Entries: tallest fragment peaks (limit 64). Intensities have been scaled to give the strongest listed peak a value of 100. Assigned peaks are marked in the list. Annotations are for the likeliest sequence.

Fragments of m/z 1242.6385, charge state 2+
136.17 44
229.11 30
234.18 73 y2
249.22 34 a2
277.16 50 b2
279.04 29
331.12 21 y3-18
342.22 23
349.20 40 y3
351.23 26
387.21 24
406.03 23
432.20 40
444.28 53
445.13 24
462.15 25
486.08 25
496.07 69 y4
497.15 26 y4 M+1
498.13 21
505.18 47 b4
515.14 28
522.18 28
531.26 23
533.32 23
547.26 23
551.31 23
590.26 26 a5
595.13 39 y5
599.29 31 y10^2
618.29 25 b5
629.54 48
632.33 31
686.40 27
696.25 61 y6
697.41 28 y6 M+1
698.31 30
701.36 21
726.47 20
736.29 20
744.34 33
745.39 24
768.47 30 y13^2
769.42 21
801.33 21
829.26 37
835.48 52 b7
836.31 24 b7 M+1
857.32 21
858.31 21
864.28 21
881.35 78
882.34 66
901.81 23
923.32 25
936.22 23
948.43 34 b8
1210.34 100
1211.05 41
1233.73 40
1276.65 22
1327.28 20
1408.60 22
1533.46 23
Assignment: YLVELGC[Carbamidomethyl]IKPLC[Carbamidomethyl]DLLTVM[Oxidation]DSK with an M+1 precursor, 99%
Modifications: carbamidomethylation on C7, carbamidomethylation on C12 and oxidation on M18 | Formula: C109H183N25O34S3 | Calculated mass: 2482.2521 Da | Neutral mass: 2483.262 Da (M+1 peak)

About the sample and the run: Digestion protease: trypsin. Tandem mass spectra were obtained by HCD. Fragment m/z values are accurate only to about 0.5.